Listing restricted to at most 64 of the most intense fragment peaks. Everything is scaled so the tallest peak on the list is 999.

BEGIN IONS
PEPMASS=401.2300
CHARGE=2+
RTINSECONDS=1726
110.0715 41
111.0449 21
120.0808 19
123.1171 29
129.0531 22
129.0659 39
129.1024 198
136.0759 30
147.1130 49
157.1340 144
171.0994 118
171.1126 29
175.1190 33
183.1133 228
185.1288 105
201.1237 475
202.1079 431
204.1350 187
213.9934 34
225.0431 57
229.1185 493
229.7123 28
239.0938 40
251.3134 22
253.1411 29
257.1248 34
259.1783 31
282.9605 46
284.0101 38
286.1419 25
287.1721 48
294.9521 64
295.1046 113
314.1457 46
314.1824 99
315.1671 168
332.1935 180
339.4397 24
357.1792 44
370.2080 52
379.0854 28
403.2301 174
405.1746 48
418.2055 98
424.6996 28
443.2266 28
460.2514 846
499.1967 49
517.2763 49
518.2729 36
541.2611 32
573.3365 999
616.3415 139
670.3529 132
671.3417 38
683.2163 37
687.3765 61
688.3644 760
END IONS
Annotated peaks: {"147.1130": "y1 +K", "204.1350": "y2 +G", "332.1935": "y3 +Q", "403.2301": "y4 +A", "460.2514": "y5 +G", "573.3365": "y6 +L", "287.1721": "y6^2", "688.3644": "y7 +D", "229.1185": "b2 +LD", "129.1024": "y1-18", "314.1824": "y3-18", "315.1671": "y3-17", "443.2266": "y5-17", "670.3529": "y7-18", "671.3417": "y7-17", "201.1237": "a2", "129.0659": "int(GA)", "171.1126": "int(LG)", "257.1248": "int(GAQ)", "286.1419": "int(DLG)", "314.1457": "int(GAQG)", "357.1792": "int(DLGA)", "370.2080": "int(LGAQ)"}
Top hit: LDLGAQGK (90%)
PTMs: none; Calculated mass: 800.4392 Da; Precursor error: +7.8 ppm; Intensity explained: 69%; Protein: E3 SUMO-protein ligase CBX4 (CBX4, O00257); Residues: 107-114; Neutral mass: 800.445 Da

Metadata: The sample material stems from Homo sapiens. The protease used was trypsin. The peptide ions were fragmented by HCD.